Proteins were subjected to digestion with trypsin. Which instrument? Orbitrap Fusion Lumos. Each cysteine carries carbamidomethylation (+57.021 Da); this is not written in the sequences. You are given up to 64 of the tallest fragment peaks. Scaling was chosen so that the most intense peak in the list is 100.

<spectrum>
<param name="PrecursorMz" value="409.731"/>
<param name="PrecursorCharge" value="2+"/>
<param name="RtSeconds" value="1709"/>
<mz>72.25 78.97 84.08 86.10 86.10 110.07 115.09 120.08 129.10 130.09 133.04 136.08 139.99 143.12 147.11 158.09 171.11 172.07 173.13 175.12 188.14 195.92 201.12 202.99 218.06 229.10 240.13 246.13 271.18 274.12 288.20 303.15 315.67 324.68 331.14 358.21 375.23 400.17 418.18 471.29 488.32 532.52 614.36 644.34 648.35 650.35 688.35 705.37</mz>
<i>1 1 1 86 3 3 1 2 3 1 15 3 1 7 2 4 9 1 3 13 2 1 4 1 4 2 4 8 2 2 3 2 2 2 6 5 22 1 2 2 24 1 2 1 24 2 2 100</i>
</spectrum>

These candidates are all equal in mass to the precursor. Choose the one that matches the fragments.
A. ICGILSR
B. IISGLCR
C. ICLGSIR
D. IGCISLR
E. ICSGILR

D

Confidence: 0.99
Fragment ions: y6 (705.37) | L/I immonium (86.10) | y5 (648.35) | y4 (488.32) | y3 (375.23) | C(cam) immonium (133.04) | y1 (175.12) | b2 (171.11) | int. CI-CO (246.13) | a2 (143.12) | b3 (331.14) | y3-NH3 (358.21) | y1-NH3 (158.09) | int. IS (201.12) | int. GC (218.06) | y2 (288.20) | int. IS-CO (173.13) | a3 (303.15) | y5^2 (324.68) | int. GCIS (418.18) | int. CI (274.12) | y6-NH3 (688.35) | y2-NH3 (271.18) | y4-NH3 (471.29) | y5-H2O^2 (315.67) | b6 (644.34)